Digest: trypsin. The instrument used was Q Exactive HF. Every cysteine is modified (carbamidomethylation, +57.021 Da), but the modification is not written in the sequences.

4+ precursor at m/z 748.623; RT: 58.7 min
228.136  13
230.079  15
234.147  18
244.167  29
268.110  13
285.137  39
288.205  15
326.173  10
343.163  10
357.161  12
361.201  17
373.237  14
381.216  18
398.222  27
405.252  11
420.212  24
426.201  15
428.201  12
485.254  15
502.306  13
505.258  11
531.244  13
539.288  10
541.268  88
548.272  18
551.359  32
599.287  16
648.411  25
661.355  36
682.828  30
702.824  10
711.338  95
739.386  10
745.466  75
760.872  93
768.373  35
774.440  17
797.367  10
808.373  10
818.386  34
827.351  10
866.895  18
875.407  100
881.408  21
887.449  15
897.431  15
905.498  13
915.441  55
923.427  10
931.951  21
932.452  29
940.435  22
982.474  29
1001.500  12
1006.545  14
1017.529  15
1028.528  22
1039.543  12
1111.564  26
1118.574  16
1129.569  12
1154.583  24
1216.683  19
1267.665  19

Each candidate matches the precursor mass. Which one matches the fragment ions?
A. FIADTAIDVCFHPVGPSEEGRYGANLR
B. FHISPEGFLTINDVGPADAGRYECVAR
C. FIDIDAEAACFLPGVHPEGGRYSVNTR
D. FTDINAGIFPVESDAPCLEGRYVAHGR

FHISPEGFLTINDVGPADAGRYECVAR, option B.

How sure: highly likely, 95%
Peak assignments:
int IN	228.136
int ND	230.079
b2	285.137
int IND	343.163
b3	398.222
b4	485.254
y4	505.258
y9(2+)	541.268
y12(2+)	682.828
y13-NH3(2+)	702.824
y14(2+)	760.872
b7	768.373
y6	797.367
y15(2+)	818.386
y16-NH3(2+)	866.895
y16(2+)	875.407
a8	887.449
b8-H2O	897.431
b8	915.441
y17(2+)	931.951
y17(2+) iso1	932.452
y18(2+)	982.474
b9	1028.528
b10-H2O	1111.564
b10	1129.569